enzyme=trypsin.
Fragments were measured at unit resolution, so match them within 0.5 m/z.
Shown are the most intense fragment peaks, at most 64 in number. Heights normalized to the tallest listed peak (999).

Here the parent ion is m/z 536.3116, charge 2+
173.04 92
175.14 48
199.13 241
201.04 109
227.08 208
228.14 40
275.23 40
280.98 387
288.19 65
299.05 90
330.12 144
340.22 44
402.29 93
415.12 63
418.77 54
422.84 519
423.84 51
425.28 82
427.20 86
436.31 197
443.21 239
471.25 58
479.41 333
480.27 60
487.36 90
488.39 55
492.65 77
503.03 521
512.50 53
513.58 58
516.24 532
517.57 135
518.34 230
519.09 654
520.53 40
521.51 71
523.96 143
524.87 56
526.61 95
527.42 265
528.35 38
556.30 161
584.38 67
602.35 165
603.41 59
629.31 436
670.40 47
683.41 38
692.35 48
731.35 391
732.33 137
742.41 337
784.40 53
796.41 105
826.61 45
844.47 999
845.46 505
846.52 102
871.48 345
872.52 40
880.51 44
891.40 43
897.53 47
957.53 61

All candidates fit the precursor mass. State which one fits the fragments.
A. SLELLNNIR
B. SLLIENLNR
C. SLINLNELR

(A)
Count of matched b and y ions: 16 for A, 11 for B and 8 for C.

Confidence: very strong
Annotated peaks: 175.14 -> y1 | 288.19 -> y2 | 402.29 -> y3 | 516.24 -> y4 | 629.31 -> y5 | 742.41 -> y6 | 871.48 -> y7 | 436.31 -> y7 2+ | 201.04 -> b2 | 330.12 -> b3 | 443.21 -> b4 | 556.30 -> b5 | 670.40 -> b6 | 784.40 -> b7 | 897.53 -> b8 | 427.20 -> y7-H2O 2+ | 425.28 -> b4-H2O | 880.51 -> b8-NH3 | 173.04 -> a2 | 527.42 -> p-H2O 2+ | 872.52 -> y7 isotope